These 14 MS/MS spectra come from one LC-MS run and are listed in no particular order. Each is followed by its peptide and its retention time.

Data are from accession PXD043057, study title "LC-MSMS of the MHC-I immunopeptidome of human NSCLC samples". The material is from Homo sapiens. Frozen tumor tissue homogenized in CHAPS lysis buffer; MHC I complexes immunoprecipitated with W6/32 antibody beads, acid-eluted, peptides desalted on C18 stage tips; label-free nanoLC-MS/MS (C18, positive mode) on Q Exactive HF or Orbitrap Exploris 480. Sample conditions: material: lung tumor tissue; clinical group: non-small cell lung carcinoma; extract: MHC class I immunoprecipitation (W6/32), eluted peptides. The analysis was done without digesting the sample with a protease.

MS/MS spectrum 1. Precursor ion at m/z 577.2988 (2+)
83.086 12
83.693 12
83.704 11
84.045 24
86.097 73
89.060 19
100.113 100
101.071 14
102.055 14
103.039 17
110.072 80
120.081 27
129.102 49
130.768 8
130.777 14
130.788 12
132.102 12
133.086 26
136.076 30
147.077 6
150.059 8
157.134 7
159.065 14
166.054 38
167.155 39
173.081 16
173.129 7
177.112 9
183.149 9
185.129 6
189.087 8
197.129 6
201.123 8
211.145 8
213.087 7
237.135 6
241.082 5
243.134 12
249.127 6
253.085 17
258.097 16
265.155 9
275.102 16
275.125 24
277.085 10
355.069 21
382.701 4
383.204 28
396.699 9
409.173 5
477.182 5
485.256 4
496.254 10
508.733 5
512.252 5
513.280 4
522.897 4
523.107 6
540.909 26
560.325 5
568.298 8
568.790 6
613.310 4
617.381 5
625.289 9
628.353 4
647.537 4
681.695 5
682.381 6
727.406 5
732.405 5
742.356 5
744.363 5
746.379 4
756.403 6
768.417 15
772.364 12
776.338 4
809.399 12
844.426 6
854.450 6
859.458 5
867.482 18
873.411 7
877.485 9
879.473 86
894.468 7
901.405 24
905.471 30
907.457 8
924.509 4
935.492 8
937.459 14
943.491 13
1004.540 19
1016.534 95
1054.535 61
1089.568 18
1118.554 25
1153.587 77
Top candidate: HHFDRVIVM [0.99]
Annotation: 150.06 is y1, 249.13 is y2, 617.38 is y5, 732.41 is y6, 879.47 is y7, 1016.53 is y8, 275.13 is b2, 396.70 is b6^2, 905.47 is b7, 1004.54 is b8, 568.30 is parent-H2O^2, 568.79 is parent-NH3^2, 1153.59 is parent, 86.10 is L/I immonium, 110.07 is H immonium, 120.08 is F immonium
tR = 51.9 min

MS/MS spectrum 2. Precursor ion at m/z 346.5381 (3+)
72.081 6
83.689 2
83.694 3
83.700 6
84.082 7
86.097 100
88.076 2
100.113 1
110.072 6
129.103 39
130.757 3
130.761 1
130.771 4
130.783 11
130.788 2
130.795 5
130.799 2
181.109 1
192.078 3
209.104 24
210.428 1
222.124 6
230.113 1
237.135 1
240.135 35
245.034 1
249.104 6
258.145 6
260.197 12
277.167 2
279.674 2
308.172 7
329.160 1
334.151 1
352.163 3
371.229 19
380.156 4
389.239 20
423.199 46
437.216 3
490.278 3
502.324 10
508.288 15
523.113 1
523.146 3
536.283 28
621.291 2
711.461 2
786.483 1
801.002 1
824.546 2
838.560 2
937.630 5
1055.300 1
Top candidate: AHVDLIEKL [0.99]
Annotation: 260.20 is y2, 389.24 is y3, 502.32 is y4, 209.10 is b2, 308.17 is b3, 423.20 is b4, 536.28 is b5, 371.23 is y3-H2O, 181.11 is a2, 508.29 is a5, 237.14 is int(HV), 240.14 is int(EK-H2O), 258.15 is int(EK), 352.16 is int(HVD), 72.08 is V immonium, 84.08 is K-NH3 immonium, 86.10 is L/I immonium, 110.07 is H immonium
tR = 63.0 min

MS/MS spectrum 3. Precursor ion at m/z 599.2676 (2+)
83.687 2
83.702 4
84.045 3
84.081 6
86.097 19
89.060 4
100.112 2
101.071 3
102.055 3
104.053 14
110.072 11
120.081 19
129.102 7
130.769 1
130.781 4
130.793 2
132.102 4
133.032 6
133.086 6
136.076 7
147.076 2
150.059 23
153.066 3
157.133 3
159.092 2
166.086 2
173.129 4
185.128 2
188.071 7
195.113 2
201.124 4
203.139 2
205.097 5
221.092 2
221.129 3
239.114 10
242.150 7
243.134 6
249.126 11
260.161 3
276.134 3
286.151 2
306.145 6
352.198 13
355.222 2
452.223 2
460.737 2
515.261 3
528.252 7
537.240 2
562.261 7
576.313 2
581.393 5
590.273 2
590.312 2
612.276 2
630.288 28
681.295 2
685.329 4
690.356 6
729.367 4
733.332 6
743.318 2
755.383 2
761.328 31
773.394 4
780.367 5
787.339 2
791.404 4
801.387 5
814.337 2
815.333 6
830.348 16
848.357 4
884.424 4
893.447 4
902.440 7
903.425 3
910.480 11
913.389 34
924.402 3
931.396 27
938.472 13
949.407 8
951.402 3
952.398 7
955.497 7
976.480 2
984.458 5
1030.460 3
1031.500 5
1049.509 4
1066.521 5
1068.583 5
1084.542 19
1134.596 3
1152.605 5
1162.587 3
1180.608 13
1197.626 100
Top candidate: THIYDMSTVM [0.99]
Annotation: 150.06 is y1, 249.13 is y2, 239.11 is b2, 352.20 is b3, 515.26 is b4, 630.29 is b5, 761.33 is b6, 848.36 is b7, 949.41 is b8, 612.28 is b5-H2O, 743.32 is b6-H2O, 830.35 is b7-H2O, 931.40 is b8-H2O, 1030.46 is b9-H2O, 733.33 is a6, 86.10 is L/I immonium, 104.05 is M immonium, 110.07 is H immonium, 136.08 is Y immonium
Apparently also in the isolation window: ERFEKTFQL (2+, m/z 599.32): 132.10 is y1, 260.16 is y2, 286.15 is b2, 562.26 is b4, 690.36 is b5, 791.40 is b6, 938.47 is b7, 1068.58 is y8
tR = 62.2 min

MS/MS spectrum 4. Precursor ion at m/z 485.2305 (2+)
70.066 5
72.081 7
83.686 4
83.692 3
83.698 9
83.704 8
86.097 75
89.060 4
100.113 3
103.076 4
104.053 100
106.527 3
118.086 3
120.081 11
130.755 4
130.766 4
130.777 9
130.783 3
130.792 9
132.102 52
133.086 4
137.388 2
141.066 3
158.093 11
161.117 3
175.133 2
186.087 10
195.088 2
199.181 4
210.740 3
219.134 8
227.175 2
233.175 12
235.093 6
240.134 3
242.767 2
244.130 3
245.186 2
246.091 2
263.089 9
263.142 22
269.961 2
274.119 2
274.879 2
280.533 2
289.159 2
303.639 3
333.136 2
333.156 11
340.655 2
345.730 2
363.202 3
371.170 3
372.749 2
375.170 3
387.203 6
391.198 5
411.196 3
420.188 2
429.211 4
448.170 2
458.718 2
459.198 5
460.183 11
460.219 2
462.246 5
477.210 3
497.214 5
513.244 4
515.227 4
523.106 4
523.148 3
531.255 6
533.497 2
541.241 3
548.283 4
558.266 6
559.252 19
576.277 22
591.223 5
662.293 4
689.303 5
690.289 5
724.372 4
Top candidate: NAFSGVMML [0.99]
Annotation: 132.10 is y1, 263.14 is y2, 186.09 is b2, 333.16 is b3, 420.19 is b4, 477.21 is b5, 576.28 is b6, 459.20 is b5-H2O, 460.18 is b5-NH3, 558.27 is b6-H2O, 559.25 is b6-NH3, 689.30 is b7-H2O, 690.29 is b7-NH3, 158.09 is a2, 548.28 is a6, 235.09 is int(MM-CO), 244.13 is int(SGV), 263.09 is int(MM), 375.17 is int(SGVM), 391.20 is int(FSGV), 72.08 is V immonium, 86.10 is L/I immonium, 104.05 is M immonium, 120.08 is F immonium
tR = 88.2 min

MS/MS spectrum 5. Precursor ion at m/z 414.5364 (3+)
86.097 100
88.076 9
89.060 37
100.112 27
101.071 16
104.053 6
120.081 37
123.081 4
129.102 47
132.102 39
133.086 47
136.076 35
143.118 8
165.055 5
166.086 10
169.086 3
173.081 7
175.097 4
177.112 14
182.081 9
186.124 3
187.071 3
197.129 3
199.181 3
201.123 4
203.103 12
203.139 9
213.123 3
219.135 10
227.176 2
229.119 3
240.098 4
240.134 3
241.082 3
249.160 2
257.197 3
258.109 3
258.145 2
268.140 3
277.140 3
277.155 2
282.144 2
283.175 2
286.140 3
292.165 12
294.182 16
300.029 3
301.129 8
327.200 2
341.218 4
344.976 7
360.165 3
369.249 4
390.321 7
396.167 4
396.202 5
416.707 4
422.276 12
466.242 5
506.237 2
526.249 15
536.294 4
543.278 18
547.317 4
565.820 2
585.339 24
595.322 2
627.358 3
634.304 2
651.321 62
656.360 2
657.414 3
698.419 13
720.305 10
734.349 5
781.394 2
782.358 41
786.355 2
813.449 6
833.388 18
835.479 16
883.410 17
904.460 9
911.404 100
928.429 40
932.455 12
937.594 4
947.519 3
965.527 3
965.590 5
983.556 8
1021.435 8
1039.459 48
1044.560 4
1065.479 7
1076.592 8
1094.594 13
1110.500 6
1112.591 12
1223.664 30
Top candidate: HRLEDMEQAL [0.99]
Annotation: 132.10 is y1, 203.14 is y2, 536.29 is b4, 651.32 is b5, 782.36 is b6, 911.40 is b7, 1039.46 is b8, 1110.50 is b9, 277.14 is b2-NH3, 883.41 is a7, 86.10 is L/I immonium, 101.07 is Q immonium, 104.05 is M immonium
Apparently also in the isolation window: KEGLDIYKKF (3+, m/z 414.24): 166.09 is y1, 258.15 is b2, 294.18 is y2, 422.28 is y3, 543.28 is b5, 585.34 is y4, 656.36 is b6, 698.42 is y5, 813.45 is y6, 947.52 is b8, 983.56 is y8, 1112.59 is y9
tR = 53.6 min

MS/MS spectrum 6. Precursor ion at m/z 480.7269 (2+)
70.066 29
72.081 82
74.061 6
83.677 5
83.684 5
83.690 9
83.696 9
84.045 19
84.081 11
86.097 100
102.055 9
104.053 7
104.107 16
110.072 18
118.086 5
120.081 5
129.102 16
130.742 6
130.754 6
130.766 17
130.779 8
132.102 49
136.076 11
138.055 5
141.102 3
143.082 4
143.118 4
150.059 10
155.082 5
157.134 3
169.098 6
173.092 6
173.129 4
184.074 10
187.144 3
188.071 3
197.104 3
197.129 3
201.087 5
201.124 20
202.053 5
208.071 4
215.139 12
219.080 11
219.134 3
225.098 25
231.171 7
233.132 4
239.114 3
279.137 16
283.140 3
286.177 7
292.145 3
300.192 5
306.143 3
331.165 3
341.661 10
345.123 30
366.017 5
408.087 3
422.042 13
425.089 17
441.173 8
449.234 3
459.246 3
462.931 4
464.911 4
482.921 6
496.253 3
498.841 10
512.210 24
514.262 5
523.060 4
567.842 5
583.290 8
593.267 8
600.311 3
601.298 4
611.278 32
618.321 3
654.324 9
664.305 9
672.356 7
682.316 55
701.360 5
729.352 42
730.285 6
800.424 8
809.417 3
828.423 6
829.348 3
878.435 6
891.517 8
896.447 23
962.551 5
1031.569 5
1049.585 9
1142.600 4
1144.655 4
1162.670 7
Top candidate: SHSEAVAM(ox)L [0.99]
Annotation: 132.10 is y1, 279.14 is y2, 225.10 is b2, 441.17 is b4, 512.21 is b5, 611.28 is b6, 306.14 is b6^2, 682.32 is b7, 341.66 is b7^2, 829.35 is b8, 215.14 is y2-CH4SO, 286.18 is y3-CH4SO, 672.36 is y7-CH4SO, 809.42 is y8-CH4SO, 593.27 is b6-H2O, 664.31 is b7-H2O, 197.10 is a2, 654.32 is a7, 173.09 is int(EA-CO), 201.09 is int(EA), 219.08 is int(AM(ox)), 72.08 is V immonium, 84.05 is E-H2O immonium, 86.10 is L/I immonium, 102.06 is E immonium, 104.05 is M immonium, 110.07 is H immonium
tR = 43.0 min

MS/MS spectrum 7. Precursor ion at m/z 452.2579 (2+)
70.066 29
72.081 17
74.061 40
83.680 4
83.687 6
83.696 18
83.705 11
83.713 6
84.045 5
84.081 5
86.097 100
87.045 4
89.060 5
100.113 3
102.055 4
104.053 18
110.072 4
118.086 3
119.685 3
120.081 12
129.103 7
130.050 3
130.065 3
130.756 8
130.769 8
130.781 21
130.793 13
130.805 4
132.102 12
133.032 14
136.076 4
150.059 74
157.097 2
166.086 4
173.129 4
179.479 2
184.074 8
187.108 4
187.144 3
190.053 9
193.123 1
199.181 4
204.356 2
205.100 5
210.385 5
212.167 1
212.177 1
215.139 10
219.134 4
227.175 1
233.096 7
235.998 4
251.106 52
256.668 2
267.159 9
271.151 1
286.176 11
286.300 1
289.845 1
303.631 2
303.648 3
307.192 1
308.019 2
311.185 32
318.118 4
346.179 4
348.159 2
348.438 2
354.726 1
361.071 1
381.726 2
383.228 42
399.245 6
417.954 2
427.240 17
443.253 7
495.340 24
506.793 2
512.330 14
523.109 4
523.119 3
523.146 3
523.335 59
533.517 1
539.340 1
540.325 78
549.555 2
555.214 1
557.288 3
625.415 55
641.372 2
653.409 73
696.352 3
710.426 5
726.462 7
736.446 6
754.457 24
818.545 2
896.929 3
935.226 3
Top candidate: NRGVIITM [0.99]
Annotation: 150.06 is y1, 251.11 is y2, 271.15 is b2, 427.24 is b4, 540.33 is b5, 653.41 is b6, 754.46 is b7, 233.10 is y2-H2O, 346.18 is y3-H2O, 736.45 is b7-H2O, 399.25 is a4, 512.33 is a5, 625.42 is a6, 726.46 is a7, 443.25 is parent-H2O^2, 129.10 is int(GV-CO), 157.10 is int(GV), 187.14 is int(IT-CO), 199.18 is int(II-CO), 215.14 is int(IT), 227.18 is int(II), 72.08 is V immonium, 74.06 is T immonium, 86.10 is L/I immonium, 104.05 is M immonium
tR = 60.2 min

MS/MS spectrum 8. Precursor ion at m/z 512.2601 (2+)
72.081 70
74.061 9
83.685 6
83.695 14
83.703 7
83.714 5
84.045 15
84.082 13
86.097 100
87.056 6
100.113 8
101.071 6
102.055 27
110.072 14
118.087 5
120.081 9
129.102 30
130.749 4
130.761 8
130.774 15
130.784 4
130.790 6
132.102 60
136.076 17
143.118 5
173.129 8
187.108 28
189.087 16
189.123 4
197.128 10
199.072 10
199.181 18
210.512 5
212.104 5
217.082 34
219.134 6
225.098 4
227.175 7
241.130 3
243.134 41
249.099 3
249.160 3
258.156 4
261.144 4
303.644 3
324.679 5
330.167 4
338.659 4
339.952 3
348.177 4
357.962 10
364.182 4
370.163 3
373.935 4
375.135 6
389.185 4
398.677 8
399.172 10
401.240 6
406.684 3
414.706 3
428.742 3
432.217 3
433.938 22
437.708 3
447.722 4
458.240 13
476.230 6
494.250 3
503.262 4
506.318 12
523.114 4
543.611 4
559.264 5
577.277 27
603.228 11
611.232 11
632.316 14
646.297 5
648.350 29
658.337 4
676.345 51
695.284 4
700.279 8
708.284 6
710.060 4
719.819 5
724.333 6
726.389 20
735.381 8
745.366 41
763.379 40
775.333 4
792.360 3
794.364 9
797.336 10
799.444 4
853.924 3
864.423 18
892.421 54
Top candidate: TRMSTVSEL [0.99]
Annotation: 132.10 is y1, 261.14 is y2, 348.18 is y3, 258.16 is b2, 476.23 is b4, 577.28 is b5, 676.35 is b6, 763.38 is b7, 892.42 is b8, 243.13 is y2-H2O, 330.17 is y3-H2O, 241.13 is b2-NH3, 559.26 is b5-H2O, 658.34 is b6-H2O, 745.37 is b7-H2O, 437.71 is b8-H2O^2, 74.06 is a1, 648.35 is a6, 735.38 is a7, 864.42 is a8, 187.11 is int(VS), 189.09 is int(ST), 199.07 is int(SE-H2O), 217.08 is int(SE), 72.08 is V immonium, 84.05 is E-H2O immonium, 86.10 is L/I immonium, 102.06 is E immonium
tR = 49.5 min

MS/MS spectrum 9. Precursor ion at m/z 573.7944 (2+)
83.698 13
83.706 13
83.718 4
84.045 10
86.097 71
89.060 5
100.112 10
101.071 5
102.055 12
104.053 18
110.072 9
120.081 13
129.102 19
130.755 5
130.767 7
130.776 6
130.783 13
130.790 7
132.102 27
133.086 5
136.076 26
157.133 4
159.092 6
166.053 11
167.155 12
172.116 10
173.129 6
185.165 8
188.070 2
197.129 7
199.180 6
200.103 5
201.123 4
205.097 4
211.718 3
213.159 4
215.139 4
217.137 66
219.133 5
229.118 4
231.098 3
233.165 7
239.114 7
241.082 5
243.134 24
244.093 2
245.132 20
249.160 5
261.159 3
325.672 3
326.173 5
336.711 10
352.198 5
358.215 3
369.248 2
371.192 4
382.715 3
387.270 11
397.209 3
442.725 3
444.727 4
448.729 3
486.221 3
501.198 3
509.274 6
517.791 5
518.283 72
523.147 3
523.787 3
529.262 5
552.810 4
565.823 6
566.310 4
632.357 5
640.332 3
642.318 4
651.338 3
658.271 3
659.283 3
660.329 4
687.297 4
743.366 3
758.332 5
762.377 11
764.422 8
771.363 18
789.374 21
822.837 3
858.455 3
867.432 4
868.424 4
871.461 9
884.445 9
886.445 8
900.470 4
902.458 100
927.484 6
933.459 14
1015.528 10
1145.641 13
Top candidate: MLLERNEEL [0.99]
Annotation: 132.10 is y1, 660.33 is y5, 789.37 is y6, 902.46 is y7, 245.13 is b2, 358.22 is b3, 886.45 is b7, 243.13 is y2-H2O, 486.22 is y4-H2O, 642.32 is y5-H2O, 771.36 is y6-H2O, 884.45 is y7-H2O, 442.73 is y7-H2O^2, 217.14 is a2, 858.46 is a7, 244.09 is int(NE), 84.05 is E-H2O immonium, 86.10 is L/I immonium, 102.06 is E immonium, 104.05 is M immonium
tR = 59.7 min

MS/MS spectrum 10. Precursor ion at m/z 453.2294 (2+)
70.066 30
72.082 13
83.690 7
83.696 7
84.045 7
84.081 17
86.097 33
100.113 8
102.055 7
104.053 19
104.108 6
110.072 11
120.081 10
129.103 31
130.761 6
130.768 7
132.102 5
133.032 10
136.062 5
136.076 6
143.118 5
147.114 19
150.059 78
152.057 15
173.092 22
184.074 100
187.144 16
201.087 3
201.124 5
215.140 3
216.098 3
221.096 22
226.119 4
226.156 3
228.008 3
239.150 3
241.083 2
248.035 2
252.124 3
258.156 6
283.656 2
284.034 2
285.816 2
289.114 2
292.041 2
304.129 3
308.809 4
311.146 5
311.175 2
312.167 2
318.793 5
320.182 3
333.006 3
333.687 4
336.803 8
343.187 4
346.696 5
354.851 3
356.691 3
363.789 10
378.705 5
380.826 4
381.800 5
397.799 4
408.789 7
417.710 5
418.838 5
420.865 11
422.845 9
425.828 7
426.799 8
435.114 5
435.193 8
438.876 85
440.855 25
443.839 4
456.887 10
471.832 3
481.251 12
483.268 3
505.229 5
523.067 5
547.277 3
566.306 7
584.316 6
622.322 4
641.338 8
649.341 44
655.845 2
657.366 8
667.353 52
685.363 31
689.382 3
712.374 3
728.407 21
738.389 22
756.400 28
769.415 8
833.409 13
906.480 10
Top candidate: TRPAGTTAM [0.99]
Annotation: 150.06 is y1, 221.10 is y2, 258.16 is b2, 483.27 is b5, 584.32 is b6, 685.36 is b7, 343.19 is b7^2, 756.40 is b8, 378.71 is b8^2, 304.13 is y3-H2O, 566.31 is b6-H2O, 283.66 is b6-H2O^2, 667.35 is b7-H2O, 738.39 is b8-H2O, 657.37 is a7, 728.41 is a8, 226.12 is int(PAG), 70.07 is P immonium, 104.05 is M immonium
tR = 25.8 min

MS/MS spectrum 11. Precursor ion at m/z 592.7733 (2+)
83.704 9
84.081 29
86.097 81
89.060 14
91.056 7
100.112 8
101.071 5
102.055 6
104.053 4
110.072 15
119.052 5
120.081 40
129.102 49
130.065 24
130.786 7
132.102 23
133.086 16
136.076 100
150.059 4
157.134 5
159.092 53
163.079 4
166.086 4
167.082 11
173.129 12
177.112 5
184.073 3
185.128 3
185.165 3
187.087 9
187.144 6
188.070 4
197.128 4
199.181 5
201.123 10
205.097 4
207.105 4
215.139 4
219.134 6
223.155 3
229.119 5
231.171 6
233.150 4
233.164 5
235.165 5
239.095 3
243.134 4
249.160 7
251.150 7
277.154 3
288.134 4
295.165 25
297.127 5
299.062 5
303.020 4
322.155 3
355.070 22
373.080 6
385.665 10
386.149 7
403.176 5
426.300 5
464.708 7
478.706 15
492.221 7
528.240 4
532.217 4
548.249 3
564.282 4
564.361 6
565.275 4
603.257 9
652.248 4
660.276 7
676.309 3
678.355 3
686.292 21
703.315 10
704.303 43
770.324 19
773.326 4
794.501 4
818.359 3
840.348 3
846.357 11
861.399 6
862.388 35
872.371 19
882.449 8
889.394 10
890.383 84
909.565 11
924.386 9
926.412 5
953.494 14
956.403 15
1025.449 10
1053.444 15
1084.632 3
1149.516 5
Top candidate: RMDEATWYL [0.99]
Annotation: 132.10 is y1, 295.17 is y2, 403.18 is b3, 532.22 is b4, 603.26 is b5, 704.30 is b6, 890.38 is b7, 1053.44 is b8, 277.15 is y2-H2O, 564.28 is y4-H2O, 386.15 is b3-NH3, 686.29 is b6-H2O, 872.37 is b7-H2O, 676.31 is a6, 862.39 is a7, 1025.45 is a8, 288.13 is int(TW), 86.10 is L/I immonium, 102.06 is E immonium, 104.05 is M immonium, 136.08 is Y immonium, 159.09 is W immonium
tR = 76.9 min

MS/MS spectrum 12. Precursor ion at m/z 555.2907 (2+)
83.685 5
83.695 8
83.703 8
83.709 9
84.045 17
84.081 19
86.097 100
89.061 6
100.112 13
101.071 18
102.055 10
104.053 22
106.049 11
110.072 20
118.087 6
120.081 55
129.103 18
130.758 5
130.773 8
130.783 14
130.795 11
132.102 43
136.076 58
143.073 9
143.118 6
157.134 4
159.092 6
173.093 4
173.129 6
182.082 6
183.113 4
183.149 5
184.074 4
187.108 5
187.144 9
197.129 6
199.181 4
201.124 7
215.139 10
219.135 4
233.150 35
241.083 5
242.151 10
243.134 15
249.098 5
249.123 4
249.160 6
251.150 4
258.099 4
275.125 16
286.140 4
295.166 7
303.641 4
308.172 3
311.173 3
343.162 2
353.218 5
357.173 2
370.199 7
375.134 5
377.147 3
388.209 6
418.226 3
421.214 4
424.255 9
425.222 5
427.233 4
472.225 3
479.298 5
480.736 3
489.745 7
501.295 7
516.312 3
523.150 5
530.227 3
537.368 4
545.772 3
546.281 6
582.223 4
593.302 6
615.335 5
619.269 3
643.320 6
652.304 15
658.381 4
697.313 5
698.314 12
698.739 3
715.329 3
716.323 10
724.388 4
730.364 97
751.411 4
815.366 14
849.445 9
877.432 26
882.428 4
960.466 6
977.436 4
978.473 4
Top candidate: HHLINDFTI [0.99]
Annotation: 132.10 is y1, 233.15 is y2, 275.13 is b2, 388.21 is b3, 501.30 is b4, 251.15 is b4^2, 615.34 is b5, 308.17 is b5^2, 730.36 is b6, 877.43 is b7, 978.47 is b8, 489.75 is b8^2, 215.14 is y2-H2O, 370.20 is b3-H2O, 357.17 is b6-NH3^2, 960.47 is b8-H2O, 480.74 is b8-H2O^2, 546.28 is parent-H2O^2, 249.12 is int(FT), 343.16 is int(IND), 377.15 is int(NDF), 86.10 is L/I immonium, 110.07 is H immonium, 120.08 is F immonium
tR = 67.5 min

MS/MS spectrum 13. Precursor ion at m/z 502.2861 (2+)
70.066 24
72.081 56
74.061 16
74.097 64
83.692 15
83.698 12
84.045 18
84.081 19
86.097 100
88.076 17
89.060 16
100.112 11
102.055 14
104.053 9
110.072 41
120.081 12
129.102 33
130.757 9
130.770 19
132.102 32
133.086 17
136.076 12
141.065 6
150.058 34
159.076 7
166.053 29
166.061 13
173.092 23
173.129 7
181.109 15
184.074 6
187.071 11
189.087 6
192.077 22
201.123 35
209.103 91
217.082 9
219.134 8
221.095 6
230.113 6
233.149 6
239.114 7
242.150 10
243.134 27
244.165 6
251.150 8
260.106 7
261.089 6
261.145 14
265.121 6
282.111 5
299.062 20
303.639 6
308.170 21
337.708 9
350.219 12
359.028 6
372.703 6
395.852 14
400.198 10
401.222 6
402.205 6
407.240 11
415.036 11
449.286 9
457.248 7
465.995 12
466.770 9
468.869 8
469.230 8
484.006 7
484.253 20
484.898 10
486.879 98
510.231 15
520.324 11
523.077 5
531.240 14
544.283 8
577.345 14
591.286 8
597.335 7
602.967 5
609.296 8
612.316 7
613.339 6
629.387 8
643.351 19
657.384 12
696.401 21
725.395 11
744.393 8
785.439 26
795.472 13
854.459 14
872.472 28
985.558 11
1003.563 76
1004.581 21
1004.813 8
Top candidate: AHVVIHQSL [0.99]
Annotation: 132.10 is y1, 219.13 is y2, 484.25 is y4, 597.34 is y5, 696.40 is y6, 795.47 is y7, 466.77 is y8^2, 209.10 is b2, 308.17 is b3, 407.24 is b4, 520.32 is b5, 657.38 is b6, 785.44 is b7, 872.47 is b8, 201.12 is y2-H2O, 854.46 is b8-H2O, 181.11 is a2, 629.39 is a6, 1003.56 is parent, 350.22 is int(VIH), 449.29 is int(HVVI), 72.08 is V immonium, 84.05 is Q-NH3 immonium, 86.10 is L/I immonium, 110.07 is H immonium
tR = 40.9 min

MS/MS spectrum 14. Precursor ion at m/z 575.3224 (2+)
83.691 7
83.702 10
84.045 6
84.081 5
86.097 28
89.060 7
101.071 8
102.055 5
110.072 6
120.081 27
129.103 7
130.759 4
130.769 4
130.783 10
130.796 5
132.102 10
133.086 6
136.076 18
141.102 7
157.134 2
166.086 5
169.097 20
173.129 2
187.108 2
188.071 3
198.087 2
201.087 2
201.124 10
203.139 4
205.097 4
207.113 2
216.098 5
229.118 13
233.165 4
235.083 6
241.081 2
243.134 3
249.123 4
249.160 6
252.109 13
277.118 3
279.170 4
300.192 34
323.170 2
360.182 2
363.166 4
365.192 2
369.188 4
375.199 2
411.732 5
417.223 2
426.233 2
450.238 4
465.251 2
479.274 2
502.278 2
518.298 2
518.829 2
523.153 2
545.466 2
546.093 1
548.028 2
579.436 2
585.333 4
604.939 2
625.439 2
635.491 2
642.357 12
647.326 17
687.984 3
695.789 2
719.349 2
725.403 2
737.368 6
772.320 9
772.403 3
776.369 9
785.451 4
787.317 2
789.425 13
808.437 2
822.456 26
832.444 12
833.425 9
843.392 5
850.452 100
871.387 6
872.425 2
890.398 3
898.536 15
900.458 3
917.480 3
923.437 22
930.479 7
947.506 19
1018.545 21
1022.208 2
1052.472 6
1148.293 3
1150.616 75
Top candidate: NHIRESLPAL [0.99]
Annotation: 132.10 is y1, 203.14 is y2, 300.19 is y3, 785.45 is y7, 898.54 is y8, 518.30 is y9^2, 252.11 is b2, 365.19 is b3, 737.37 is b6, 369.19 is b6^2, 850.45 is b7, 947.51 is b8, 1018.55 is b9, 235.08 is b2-NH3, 360.18 is b6-H2O^2, 832.44 is b7-H2O, 833.43 is b7-NH3, 930.48 is b8-NH3, 465.25 is b8-H2O^2, 822.46 is a7, 84.05 is E-H2O immonium, 86.10 is L/I immonium, 102.06 is E immonium, 110.07 is H immonium
tR = 58.3 min